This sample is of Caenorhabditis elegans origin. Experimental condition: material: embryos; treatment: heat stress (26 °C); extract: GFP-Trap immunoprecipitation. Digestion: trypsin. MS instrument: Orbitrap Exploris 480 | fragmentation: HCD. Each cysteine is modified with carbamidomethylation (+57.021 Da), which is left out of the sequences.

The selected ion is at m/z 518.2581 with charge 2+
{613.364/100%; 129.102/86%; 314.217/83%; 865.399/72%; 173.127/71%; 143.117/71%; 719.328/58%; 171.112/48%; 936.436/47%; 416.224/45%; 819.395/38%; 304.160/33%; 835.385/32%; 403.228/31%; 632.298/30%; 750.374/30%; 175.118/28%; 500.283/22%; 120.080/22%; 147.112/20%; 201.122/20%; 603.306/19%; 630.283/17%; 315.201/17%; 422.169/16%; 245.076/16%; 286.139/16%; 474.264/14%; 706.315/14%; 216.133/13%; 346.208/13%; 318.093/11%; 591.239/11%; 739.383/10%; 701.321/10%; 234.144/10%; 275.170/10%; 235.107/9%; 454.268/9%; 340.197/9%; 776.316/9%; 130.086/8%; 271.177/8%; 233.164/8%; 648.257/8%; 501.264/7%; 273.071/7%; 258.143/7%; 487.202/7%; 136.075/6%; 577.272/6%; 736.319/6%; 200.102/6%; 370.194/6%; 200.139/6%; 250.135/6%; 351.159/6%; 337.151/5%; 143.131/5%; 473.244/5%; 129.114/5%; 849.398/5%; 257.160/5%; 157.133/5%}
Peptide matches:
* VADFEQAQK (prob. 99%)
Calculated monoisotopic mass: 1034.5033 Da
Precursor mass error: -1.6 ppm
Matched intensity: 35%
Backbone bonds with an ion: 8 of 8
Protein: NUP160 middle TPR domain-containing protein (npp-6, Q8T8M4)
Species: Caenorhabditis elegans
Order not shown by the fragments: none
Peak identities:
{613.364/100% [?]; 129.102/86% [y1-H2O]; 314.217/83% [?]; 865.399/72% [y7]; 173.127/71% [?]; 143.117/71% [a2]; 719.328/58% [?]; 171.112/48% [b2]; 936.436/47% [y8]; 416.224/45% [?]; 819.395/38% [?]; 304.160/33% [?]; 835.385/32% [?]; 403.228/31% [?]; 632.298/30% [?]; 750.374/30% [y6]; 175.118/28% [?]; 500.283/22% [?]; 120.080/22% [imm(F)]; 147.112/20% [y1]; 201.122/20% [?]; 603.306/19% [y5]; 630.283/17% [?]; 315.201/17% [?]; 422.169/16% [?]; 245.076/16% [?]; 286.139/16% [b3]; 474.264/14% [y4]; 706.315/14% [?]; 216.133/13% [?]; 346.208/13% [y3]; 318.093/11% [?]; 591.239/11% [?]; 739.383/10% [?]; 701.321/10% [?]; 234.144/10% [?]; 275.170/10% [y2]; 235.107/9% [?]; 454.268/9% [?]; 340.197/9% [?]; 776.316/9% [?]; 130.086/8% [y1-NH3]; 271.177/8% [?]; 233.164/8% [?]; 648.257/8% [?]; 501.264/7% [?]; 273.071/7% [?]; 258.143/7% [a3]; 487.202/7% [?]; 136.075/6% [?]; 577.272/6% [?]; 736.319/6% [?]; 200.102/6% [?]; 370.194/6% [?]; 200.139/6% [?]; 250.135/6% [?]; 351.159/6% [?]; 337.151/5% [?]; 143.131/5% [?]; 473.244/5% [?]; 129.114/5% [?]; 849.398/5% [?]; 257.160/5% [y2-H2O]; 157.133/5% [?]}